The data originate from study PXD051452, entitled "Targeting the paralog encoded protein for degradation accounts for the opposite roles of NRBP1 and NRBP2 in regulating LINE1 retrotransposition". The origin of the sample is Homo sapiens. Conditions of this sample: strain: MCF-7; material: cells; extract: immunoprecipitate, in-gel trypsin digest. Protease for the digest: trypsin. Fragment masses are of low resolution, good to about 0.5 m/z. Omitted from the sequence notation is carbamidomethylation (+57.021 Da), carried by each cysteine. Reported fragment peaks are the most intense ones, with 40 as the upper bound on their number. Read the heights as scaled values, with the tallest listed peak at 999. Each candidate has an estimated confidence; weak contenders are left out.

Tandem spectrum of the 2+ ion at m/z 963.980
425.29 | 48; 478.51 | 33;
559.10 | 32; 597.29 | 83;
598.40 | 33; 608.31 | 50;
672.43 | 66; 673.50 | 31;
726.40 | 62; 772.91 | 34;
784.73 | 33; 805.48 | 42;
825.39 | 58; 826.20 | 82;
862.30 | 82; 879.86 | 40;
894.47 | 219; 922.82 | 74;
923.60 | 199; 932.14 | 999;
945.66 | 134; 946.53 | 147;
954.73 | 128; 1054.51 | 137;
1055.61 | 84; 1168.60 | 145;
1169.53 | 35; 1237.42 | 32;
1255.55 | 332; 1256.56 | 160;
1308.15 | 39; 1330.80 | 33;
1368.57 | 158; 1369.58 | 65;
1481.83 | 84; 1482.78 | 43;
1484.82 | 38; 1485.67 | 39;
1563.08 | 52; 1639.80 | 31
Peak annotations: 425.29 y3 +HLR; 597.29 y5 +TA; 726.40 y6 +E; 894.47 y8 +PA; 1054.51 y9 +C; 1168.60 y10 +N; 1255.55 y11 +S; 1368.57 y12 +L; 1481.83 y13 +L; 805.48 y14^2 +Q; 862.30 y15^2 +L; 672.43 b6; 1330.80 b12; 1639.80 b15 +TAH; 1484.82 b14-18; 1485.67 b14-17; 954.73 prec-18^2; 598.40 y5 M+1; 673.50 b6 M+1; 1055.61 y9 M+1; 1169.53 y10 M+1; 1256.56 y11 M+1; 1369.58 y12 M+1; 1482.78 y13 M+1
Putative peptide: GM[+15.9949]LQLLSNCPAETAHLR
Reliability: high
Chemical formula: C80H135N25O26S2
Calculated monoisotopic mass: 1925.9452 Da
Matched intensity: 52%
Cleavages seen: 12 of 16
Protein: Transformation/transcription domain-associated protein (TRRAP, Q9Y4A5)
Position in protein: 312-328
Taxon: Homo sapiens
Order not shown by the fragments: G1-M2, P10-A11, T13-A14, L16-R17